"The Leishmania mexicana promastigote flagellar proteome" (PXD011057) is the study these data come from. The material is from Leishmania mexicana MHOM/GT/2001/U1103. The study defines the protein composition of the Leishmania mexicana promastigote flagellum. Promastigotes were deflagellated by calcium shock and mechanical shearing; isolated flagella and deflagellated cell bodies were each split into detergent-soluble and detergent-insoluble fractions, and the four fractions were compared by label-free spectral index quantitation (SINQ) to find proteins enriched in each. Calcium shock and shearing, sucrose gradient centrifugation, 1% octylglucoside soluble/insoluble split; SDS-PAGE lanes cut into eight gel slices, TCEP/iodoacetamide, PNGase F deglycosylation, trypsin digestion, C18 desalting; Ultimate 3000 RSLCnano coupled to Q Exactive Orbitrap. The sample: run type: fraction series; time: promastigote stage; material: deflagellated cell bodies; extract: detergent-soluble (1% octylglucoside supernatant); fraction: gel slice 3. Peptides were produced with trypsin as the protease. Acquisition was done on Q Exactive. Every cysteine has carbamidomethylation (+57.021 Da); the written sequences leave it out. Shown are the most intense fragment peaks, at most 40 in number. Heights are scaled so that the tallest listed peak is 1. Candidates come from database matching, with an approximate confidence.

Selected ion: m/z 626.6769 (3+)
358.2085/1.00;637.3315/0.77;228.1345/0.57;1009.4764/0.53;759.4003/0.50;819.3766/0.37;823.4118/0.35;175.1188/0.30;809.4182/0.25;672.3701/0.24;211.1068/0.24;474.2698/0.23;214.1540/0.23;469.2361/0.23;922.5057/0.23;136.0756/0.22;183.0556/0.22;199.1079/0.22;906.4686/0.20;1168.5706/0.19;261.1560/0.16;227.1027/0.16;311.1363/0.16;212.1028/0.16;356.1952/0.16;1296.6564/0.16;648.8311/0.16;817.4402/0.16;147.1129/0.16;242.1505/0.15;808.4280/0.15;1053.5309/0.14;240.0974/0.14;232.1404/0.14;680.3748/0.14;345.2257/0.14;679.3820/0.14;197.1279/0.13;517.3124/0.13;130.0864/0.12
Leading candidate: VQQLIKDFFSGKEPNK
Reliability: 99%
Elemental formula: C86H136N22O25; Calculated mass: 1877.0047 Da; Mass error: +2.2 ppm; Intensity explained: 53%; Bond coverage: 11 of 15; Protein match: Glucose-regulated protein 78 (LMXM_28_1200, E9AZT9); Measured neutral mass: 1877.009 Da
Annotation: 147.1129 y1, 261.1560 y2, 358.2085 y3, 672.3701 y6, 759.4003 y7, 906.4686 y8, 1053.5309 y9, 1168.5706 y10, 1296.6564 y11, 648.8311 y11^2, 228.1345 b2, 356.1952 b3, 130.0864 y1-17, 469.2361 y4-18, 817.4402 y14-17^2, 211.1068 b2-17, 199.1079 internal EP-28, 212.1028 internal PN, 214.1540 internal QL-28, 227.1027 internal EP, 242.1505 internal QL